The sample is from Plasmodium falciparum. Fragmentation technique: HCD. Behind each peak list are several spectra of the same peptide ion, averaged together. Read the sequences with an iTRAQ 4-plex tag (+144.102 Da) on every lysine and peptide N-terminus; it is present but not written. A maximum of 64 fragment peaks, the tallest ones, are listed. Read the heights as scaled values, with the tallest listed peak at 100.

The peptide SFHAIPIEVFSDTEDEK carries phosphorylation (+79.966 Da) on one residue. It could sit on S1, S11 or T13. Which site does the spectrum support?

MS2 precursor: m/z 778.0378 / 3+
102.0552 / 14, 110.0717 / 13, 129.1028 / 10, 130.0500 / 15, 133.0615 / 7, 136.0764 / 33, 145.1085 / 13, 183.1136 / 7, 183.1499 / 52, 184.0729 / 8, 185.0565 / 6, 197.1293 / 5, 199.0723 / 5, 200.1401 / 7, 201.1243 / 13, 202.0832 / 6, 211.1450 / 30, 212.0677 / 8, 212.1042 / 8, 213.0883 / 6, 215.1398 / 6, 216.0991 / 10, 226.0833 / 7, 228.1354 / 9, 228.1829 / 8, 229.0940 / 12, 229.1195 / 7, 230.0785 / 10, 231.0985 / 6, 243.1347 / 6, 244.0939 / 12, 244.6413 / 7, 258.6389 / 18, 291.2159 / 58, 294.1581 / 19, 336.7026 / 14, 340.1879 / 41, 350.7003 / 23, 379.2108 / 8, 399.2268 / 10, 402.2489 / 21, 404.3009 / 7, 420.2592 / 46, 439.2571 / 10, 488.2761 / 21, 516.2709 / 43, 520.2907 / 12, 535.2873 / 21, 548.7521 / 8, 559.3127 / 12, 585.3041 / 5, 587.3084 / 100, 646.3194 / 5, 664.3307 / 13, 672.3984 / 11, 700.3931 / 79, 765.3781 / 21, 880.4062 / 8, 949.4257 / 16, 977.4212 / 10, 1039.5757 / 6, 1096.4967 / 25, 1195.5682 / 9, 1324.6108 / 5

With the modification on S11 there is a fit to y5 at 765.3781 and y6 at 880.4062; with it on T13 there is not. Looking at b3 at 516.2709, b4 at 587.3084 and b5 at 700.3931, the match is with S11, not with S1. Site assignment: S11 (SFHAIPIEVFS(ph)DTEDEK).

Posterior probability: 0.99
Labelled peaks: 102.0552 E immonium, 110.0717 H immonium, 145.1085 tag ion, 183.1499 int IP-CO, 201.1243 int EV-CO, 211.1450 int IP, 213.0883 int TE-H2O, 215.1398 int IE-CO, 229.1195 int EV, 231.0985 int TE, 243.1347 int IE, 258.6389 b3++, 291.2159 y1, 294.1581 b4++, 340.1879 int PIE, 350.7003 b5++, 379.2108 b2, 399.2268 b6++, 402.2489 y2-H2O, 420.2592 y2, 439.2571 int PIEV, 488.2761 a3, 516.2709 b3, 520.2907 b8++, 535.2873 y3, 548.7521 y8-H3PO4++, 559.3127 a4, 587.3084 b4, 646.3194 y4-H2O, 664.3307 y4, 672.3984 a5, 700.3931 b5, 765.3781 y5, 880.4062 y6, 949.4257 y7-H3PO4, 1039.5757 b8, 1096.4967 y8-H3PO4, 1195.5682 y9-H3PO4, 1324.6108 y10-H3PO4